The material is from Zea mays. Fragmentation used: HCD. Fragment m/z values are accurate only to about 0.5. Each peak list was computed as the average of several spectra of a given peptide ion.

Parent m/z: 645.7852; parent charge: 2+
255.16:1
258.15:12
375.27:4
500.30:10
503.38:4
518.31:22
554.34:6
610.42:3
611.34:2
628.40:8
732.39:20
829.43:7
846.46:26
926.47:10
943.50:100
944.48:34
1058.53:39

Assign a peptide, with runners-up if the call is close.
TMDPNDVQNEK (0.99)

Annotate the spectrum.
y8+ (943.50), y9+ (1058.53), y8+ M+1 (944.48), y7+ (846.46), y4+ (518.31), y6+ (732.39), y2-H2O+ (258.15), y8-NH3+ (926.47), y4-H2O+ (500.30), y7-NH3+ (829.43)

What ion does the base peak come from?
Ion: y8+. m/z: 943.50. Corresponds to the last 8 residues (PNDVQNEK), charge 1+.

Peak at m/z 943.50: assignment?
mz=943.50; ion=y8+; description=the last 8 residues (PNDVQNEK), charge 1+

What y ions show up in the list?
y4, y6, y7, y8 and y9.